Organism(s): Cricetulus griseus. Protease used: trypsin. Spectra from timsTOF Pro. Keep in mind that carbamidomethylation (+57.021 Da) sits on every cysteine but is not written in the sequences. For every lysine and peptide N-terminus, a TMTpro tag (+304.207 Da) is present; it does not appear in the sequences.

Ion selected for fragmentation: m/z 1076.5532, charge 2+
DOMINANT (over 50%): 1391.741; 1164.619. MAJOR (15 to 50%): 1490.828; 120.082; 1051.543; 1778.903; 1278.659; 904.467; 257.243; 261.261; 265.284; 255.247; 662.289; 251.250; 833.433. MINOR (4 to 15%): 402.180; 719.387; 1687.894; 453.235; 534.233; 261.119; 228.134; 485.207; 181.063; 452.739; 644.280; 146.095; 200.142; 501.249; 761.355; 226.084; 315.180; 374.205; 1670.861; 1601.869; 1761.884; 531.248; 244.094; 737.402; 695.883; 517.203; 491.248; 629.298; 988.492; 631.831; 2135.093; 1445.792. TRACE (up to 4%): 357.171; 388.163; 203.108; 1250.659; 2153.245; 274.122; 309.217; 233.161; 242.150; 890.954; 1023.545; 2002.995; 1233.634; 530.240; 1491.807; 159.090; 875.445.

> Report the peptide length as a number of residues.
It contains 16 residues.

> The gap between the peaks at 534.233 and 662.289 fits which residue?
Measured gap 128.056 versus residue mass 128.059: a match to glutamine (Q).

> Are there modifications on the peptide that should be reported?
No, there is none to report.

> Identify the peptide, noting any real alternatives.
GDLENAFLNLVQCIQN
How sure: high, 99%

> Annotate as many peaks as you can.
immonium F: 120.08
internal LN: 228.13
internal IQ: 242.15
y2-NH3: 244.09
y2: 261.12
internal CI: 274.12
y3-NH3: 357.17
y3: 374.21
internal VQC: 388.16
internal QCI: 402.18
internal LVQC: 501.25
y4-NH3: 517.20
internal QCIQ: 530.24
y4: 534.23
y5: 662.29
b4: 719.39
y6: 761.36
b5: 833.43
b6: 904.47
y8: 988.49
a7: 1023.55
b7: 1051.54
b8: 1164.62
a9: 1250.66
b9: 1278.66
b10: 1391.74
b11: 1490.83
b12-NH3: 1601.87
b13-NH3: 1761.88
b13: 1778.90
b15-NH3: 2003.00

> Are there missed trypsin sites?
None.

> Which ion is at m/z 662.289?
The identity of the m/z 662.289 peak is y5: the last 5 residues (QCIQN), charge 1+.

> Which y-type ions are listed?
y2, y3, y4, y5, y6 and y8.

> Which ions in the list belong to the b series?
b4, b5, b6, b7, b8, b9, b10, b11 and b13.